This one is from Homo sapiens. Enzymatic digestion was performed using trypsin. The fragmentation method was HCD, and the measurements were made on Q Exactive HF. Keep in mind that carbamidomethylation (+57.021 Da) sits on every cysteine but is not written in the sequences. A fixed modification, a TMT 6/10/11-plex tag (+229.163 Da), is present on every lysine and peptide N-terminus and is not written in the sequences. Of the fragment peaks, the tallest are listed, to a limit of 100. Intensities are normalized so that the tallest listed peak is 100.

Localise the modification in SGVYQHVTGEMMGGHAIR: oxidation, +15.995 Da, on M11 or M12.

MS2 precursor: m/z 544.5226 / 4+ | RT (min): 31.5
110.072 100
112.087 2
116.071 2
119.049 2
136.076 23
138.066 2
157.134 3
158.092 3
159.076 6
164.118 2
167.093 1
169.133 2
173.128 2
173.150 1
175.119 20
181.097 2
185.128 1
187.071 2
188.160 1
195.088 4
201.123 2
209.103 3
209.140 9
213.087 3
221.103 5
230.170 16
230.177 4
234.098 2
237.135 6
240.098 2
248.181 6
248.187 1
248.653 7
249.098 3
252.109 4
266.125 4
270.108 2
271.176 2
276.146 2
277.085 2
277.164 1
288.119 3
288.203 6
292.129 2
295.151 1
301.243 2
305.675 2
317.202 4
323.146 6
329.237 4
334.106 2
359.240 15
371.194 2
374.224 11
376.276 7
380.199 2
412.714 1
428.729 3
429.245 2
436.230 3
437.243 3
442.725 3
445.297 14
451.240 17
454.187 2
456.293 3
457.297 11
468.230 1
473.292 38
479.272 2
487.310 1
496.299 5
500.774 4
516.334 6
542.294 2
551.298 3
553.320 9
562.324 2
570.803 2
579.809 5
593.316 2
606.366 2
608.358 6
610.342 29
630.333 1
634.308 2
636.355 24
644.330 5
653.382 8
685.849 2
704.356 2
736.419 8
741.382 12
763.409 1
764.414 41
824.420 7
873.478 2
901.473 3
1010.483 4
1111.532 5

The location is M11: SGVYQHVTGEM(ox)MGGHAIR. A fit to y7++ at 371.194 and y7+ at 741.382 is obtained with M11 and not with M12.

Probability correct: 99%
Interpreted peaks: 110.072 [imm H], 112.087 [imm R-NH3], 136.076 [imm Y], 157.134 [int AI-CO], 158.092 [y1-NH3+], 159.076 [int TG], 167.093 [int GH-CO], 173.128 [int VT-CO], 175.119 [y1+], 185.128 [int AI], 187.071 [int GE], 195.088 [int GH], 201.123 [int VT], 209.103 [int HA], 209.140 [int HV-CO], 230.170 [intact tag], 237.135 [int HV], 248.653 [y4++], 252.109 [int GGH], 266.125 [int QH], 270.108 [int TGE-H2O], 271.176 [y2-NH3+], 277.085 [int EM(ox)], 277.164 [y5++], 288.119 [int TGE], 288.203 [y2+], 292.129 [int YQ], 305.675 [y6++], 317.202 [b1+], 323.146 [int GGHA], 334.106 [int GEM(ox)], 359.240 [y3+], 371.194 [y7++], 374.224 [b2+], 442.725 [b6-NH3++], 445.297 [a3+], 451.240 [b6++], 473.292 [b3+], 479.272 [y4-NH3+], 496.299 [y4+], 500.774 [b7++], 542.294 [b8-H2O++], 551.298 [b8++], 553.320 [y5+], 570.803 [b9-H2O++], 579.809 [b9++], 593.316 [y6-NH3+], 608.358 [a4+], 610.342 [y6+], 636.355 [b4+], 644.330 [b10++], 736.419 [a5+], 741.382 [y7+], 764.414 [b5+], 824.420 [y8-CH4SO+], 873.478 [a6+], 901.473 [b6+], 1010.483 [y10-CH4SO+], 1111.532 [y11-CH4SO+]